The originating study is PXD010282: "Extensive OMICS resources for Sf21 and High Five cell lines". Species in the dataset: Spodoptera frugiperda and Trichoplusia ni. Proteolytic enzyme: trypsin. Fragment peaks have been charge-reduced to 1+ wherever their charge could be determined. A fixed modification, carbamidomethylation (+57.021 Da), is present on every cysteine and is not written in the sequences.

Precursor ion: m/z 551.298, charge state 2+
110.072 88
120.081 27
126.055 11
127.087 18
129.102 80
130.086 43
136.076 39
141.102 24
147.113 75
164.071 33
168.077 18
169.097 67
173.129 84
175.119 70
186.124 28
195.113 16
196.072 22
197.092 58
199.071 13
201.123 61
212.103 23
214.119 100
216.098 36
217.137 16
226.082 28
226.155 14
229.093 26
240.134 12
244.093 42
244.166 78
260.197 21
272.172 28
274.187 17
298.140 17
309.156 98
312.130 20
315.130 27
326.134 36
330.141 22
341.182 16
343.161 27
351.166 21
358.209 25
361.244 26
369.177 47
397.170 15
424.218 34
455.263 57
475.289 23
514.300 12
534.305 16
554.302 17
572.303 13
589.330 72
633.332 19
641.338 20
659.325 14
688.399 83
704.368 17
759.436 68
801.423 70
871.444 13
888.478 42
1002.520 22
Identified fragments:
b2: 214.119
y6: 688.399
y1-H2O: 129.102
y1: 147.113
y5: 589.330
y7: 759.436
b2-NH3: 197.092
y1-NH3: 130.086
y8: 888.478
b3-NH3: 326.134
a2: 186.124
b3: 343.161
internal-NEA: 315.130
y3: 361.244
y4: 475.289
y9: 1002.520
internal-NNT: 330.141
y2: 260.197
internal-NNT-H2O: 312.130
b4-NH3: 397.170
y5-NH3: 572.303
y8-NH3: 871.444
Possible peptides:
- VNEAVNNTLK	99%
Modified residues: none | Formula: C46H80N14O17 | Explained intensity: 39% | Cleavages seen: 9 of 9 | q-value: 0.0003 | Protein: Uncharacterized protein LOC118271185 isoform X1 (LOC118271185, A0A9R0D788) | Location: 515-524 | Species: Spodoptera frugiperda | Order not fixed by the main ion series: none